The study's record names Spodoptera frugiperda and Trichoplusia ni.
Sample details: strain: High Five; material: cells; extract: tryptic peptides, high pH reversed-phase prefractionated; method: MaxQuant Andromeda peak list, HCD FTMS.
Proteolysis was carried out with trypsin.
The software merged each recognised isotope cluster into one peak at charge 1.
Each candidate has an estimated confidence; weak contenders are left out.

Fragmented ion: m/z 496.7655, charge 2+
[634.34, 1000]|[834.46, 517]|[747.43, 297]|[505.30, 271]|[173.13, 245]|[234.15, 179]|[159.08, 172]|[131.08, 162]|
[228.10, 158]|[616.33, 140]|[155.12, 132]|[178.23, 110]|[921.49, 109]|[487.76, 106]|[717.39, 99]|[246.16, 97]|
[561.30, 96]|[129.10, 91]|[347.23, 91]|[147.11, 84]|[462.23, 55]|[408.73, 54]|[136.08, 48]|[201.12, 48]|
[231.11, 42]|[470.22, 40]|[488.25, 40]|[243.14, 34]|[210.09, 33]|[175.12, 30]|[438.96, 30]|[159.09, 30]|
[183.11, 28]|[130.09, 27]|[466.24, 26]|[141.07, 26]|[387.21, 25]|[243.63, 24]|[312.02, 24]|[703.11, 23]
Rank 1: ASSIESALSK, probability 0.99
PTMs: none; Formula: C41H73N11O17; Order taken from the database: S6-A7
Ion assignments: {"y1 +K": 147.11, "y2 +S": 234.15, "y3 +L": 347.23, "y5 +SA": 505.30, "y6 +E": 634.34, "y7 +I": 747.43, "y8 +S": 834.46, "y9 +S": 921.49, "b2 +AS": 159.08, "y1-H2O": 129.10, "y1-NH3": 130.09, "y6-H2O": 616.33, "y8-H2O++": 408.73, "b2-H2O": 141.07, "b3-H2O": 228.10, "b5-H2O": 470.22, "a2": 131.08, "precursor-H2O++": 487.76, "SI-CO internal": 173.13, "SI-H2O internal": 183.11, "SI internal": 201.12, "IE internal": 243.14}